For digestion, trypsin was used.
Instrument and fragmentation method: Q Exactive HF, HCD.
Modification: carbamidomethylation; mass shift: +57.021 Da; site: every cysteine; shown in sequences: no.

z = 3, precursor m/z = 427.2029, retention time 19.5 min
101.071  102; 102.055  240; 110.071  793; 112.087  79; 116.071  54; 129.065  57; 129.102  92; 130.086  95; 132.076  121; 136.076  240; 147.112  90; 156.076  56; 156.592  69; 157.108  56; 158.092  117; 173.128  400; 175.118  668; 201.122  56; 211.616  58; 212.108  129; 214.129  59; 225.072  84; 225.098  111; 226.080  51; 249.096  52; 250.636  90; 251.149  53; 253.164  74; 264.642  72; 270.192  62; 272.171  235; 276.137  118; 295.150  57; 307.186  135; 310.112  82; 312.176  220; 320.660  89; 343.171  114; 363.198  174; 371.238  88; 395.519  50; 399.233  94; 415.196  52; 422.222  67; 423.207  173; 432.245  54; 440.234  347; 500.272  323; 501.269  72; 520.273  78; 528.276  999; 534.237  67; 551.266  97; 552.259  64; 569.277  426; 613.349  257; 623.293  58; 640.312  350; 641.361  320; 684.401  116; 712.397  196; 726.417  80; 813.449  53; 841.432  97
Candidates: unassigned